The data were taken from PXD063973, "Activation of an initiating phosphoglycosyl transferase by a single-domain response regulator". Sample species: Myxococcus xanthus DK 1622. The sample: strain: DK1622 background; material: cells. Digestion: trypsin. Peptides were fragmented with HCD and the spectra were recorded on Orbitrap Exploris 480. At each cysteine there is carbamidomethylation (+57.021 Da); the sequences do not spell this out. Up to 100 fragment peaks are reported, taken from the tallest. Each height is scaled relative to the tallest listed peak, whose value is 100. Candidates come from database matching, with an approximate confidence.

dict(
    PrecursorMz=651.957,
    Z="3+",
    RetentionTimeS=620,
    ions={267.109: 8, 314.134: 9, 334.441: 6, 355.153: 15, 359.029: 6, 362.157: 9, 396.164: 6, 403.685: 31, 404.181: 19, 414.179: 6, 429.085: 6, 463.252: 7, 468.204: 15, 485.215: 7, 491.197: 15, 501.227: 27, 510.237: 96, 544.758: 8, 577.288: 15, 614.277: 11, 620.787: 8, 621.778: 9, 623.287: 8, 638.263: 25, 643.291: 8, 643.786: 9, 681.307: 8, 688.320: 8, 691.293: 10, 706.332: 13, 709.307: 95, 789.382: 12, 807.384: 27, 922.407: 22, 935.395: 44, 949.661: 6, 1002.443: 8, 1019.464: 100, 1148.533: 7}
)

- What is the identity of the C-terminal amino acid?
  Lysine [K].

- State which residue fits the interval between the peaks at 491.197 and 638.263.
  The observed gap, 147.066, agrees with the residue mass of phenylalanine (F), 147.068.

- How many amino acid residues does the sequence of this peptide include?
  Length: 18 residues.

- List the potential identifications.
  SHHEFAPEPDTENSGATK (prob. 99%)

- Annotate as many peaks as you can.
  internal HE = 267.109 | internal PDT = 314.134 | b6^2 = 355.153 | b3 = 362.157 | internal HEF-H2O = 396.164 | b7^2 = 403.685 | internal HEF = 414.179 | y5 = 463.252 | b8^2 = 468.204 | internal HEFA = 485.215 | b4 = 491.197 | y10-H2O^2 = 501.227 | y10^2 = 510.237 | y6 = 577.288 | y12-H2O^2 = 614.277 | y12^2 = 623.287 | b5 = 638.263 | a6 = 681.307 | y7-H2O = 688.320 | b6-H2O = 691.293 | y7 = 706.332 | b6 = 709.307 | y8-H2O = 789.382 | y8 = 807.384 | y9 = 922.407 | b8 = 935.395 | y10-NH3 = 1002.443 | y10 = 1019.464

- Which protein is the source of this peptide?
  Nucleotidyltransferase family protein (MXAN_1047, Q1DDG5), residues 163 to 180.

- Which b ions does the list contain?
  b3, b4, b5, b6, b7 and b8.

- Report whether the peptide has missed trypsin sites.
  None were missed.

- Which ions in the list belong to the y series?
  y5, y6, y7, y8, y9, y10 and y12.